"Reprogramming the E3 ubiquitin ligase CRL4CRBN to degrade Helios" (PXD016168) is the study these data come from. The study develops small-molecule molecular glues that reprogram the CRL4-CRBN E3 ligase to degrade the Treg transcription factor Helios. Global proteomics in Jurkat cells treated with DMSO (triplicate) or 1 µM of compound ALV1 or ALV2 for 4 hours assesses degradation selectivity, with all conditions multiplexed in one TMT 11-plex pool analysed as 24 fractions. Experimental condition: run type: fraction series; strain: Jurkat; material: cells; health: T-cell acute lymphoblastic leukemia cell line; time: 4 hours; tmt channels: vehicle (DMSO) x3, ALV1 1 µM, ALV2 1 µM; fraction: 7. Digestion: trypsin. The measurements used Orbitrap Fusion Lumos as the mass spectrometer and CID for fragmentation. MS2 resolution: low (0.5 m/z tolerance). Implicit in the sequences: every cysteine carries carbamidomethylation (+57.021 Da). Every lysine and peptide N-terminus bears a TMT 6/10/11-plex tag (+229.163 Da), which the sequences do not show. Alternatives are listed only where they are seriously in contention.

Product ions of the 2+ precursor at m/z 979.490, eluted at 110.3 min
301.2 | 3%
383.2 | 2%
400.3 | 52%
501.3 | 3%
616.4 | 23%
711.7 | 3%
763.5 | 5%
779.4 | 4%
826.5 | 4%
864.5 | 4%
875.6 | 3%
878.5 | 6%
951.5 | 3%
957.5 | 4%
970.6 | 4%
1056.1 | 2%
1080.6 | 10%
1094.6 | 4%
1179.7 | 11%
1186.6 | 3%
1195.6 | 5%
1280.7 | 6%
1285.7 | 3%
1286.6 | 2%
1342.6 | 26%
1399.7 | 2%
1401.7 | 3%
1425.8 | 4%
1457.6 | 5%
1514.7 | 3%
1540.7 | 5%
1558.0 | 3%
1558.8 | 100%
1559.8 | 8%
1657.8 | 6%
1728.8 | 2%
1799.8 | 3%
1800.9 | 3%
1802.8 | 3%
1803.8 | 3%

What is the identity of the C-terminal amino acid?
Arginine (R).

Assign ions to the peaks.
{"779.4": "y7+", "878.5": "y8+ +V", "1094.6": "y10+ +SE", "1195.6": "y11+ +T", "1342.6": "y12+ +F", "1457.6": "y13+ +D", "1558.8": "y14+ +T", "1657.8": "y15+ +V", "301.2": "b1+ +A", "501.3": "b3+ +VT", "616.4": "b4+ +D", "763.5": "b5+ +F", "864.5": "b6+ +T", "951.5": "b7+ +S", "1080.6": "b8+ +E", "1179.7": "b9+ +V", "1280.7": "b10+ +T", "1425.8": "b11-H2O+", "400.3": "y4+ or b2+", "970.6": "parent-H2O++", "1559.8": "y14+ 13C"}

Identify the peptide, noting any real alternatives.
AVTDFTSEVTYDPAGR
Confidence: confident, 99%

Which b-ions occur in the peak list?
b1, b3, b4, b5, b6, b7, b8, b9 and b10.

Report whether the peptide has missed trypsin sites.
Missed cleavages: none.

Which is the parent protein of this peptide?
Tryptophan--tRNA ligase, mitochondrial (WARS2, Q9UGM6), residues 254 to 269.